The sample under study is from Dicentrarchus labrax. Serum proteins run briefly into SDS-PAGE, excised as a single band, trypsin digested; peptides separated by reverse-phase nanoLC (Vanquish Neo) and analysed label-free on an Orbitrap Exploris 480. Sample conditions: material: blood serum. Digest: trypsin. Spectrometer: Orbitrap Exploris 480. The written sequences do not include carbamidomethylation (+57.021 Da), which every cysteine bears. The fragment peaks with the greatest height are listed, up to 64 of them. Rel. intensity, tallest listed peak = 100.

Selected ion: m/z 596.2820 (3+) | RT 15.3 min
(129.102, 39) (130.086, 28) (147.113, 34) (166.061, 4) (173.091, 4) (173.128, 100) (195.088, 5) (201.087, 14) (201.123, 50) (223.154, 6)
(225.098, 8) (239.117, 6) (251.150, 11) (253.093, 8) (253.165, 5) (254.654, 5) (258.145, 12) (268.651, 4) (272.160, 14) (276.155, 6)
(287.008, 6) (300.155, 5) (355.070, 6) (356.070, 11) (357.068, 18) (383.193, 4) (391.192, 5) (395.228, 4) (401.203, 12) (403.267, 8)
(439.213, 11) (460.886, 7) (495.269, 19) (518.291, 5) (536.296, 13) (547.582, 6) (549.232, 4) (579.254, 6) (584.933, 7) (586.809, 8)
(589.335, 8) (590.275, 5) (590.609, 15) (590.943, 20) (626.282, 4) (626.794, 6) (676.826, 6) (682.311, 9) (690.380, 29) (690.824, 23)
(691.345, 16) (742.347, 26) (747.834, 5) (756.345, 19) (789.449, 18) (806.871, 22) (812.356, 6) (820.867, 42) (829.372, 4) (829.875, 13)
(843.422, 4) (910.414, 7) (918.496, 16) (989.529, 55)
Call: LREHMNEGREQMEK
Estimated probability: 99%
Modified residues: none
Molecular formula: C71H119N25O25S2
Explained intensity: 35%
Cleavages seen: 7 of 13
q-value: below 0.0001
Stretches of unproven order: L1-H4, M5-N6, G8-E10
Matched peaks:
| m/z | ion |
|---|---|
| 147.113 | y1 |
| 276.155 | y2 |
| 439.213 | y7^2 |
| 626.282 | y10^2 |
| 536.296 | b4 |
| 268.651 | b4^2 |
| 391.192 | b6^2 |
| 910.414 | b7 |
| 626.794 | b10^2 |
| 690.824 | b11^2 |
| 756.345 | b12^2 |
| 820.867 | b13^2 |
| 129.102 | y1-H2O |
| 130.086 | y1-NH3 |
| 258.145 | y2-H2O |
| 253.165 | b2-NH3 |
| 682.311 | b11-NH3^2 |
| 747.834 | b12-NH3^2 |
| 812.356 | b13-NH3^2 |
| 590.275 | precursor-H2O^3 |
| 590.609 | precursor-NH3^3 |
| 590.943 | precursor-NH3^3 13C |
Probable second peptide in the scan: TVAEVTADKQK (2+), giving b2 201.123, b3 272.160, b4 401.203, y3 403.267, y4 518.291, y6 690.380, y7 789.449, y9 989.529